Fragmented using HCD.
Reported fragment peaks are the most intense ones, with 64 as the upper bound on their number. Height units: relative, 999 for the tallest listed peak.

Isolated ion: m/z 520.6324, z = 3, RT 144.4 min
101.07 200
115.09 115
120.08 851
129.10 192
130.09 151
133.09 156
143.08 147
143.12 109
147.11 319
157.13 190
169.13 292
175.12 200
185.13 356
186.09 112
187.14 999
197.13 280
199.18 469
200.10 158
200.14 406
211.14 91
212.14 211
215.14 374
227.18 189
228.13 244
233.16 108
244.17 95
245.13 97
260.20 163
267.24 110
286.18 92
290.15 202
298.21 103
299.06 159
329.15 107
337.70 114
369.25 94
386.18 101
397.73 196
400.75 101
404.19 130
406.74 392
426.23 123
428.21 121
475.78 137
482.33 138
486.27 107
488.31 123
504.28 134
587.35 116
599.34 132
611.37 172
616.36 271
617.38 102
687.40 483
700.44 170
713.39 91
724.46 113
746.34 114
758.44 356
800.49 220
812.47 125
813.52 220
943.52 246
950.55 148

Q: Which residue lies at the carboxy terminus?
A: Lysine (K).

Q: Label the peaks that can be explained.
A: 147.11 y1 +K; 260.20 y2 +I; 488.31 y4 +EV; 687.40 y6 +AQ; 758.44 y7 +A; 943.52 y10 +GGA; 215.14 b2 +TI; 286.18 b3 +A; 504.28 b5 +AF; 129.10 y1-H2O; 130.09 y1-NH3; 197.13 b2-H2O; 486.27 b5-H2O; 713.39 b8-H2O; 187.14 a2; 115.09 internal-AA-CO; 143.08 internal-AA; 157.13 internal-IA-CO; 185.13 internal-IA; 186.09 internal-GGA; 200.10 internal-AQ; 228.13 internal-LGG; 290.15 internal-AAF; 329.15 internal-AQE; 428.21 internal-AQEV; 101.07 imm Q; 120.08 imm F

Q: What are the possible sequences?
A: {"TIAAFLGGAAAQEVIK": "99%"}

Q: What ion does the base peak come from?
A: It is a2 at m/z 187.14: the first 2 residues (TI), charge 1+, minus CO.

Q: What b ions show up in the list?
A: b2, b3 and b5.

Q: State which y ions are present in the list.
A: y1, y2, y4, y6, y7 and y10.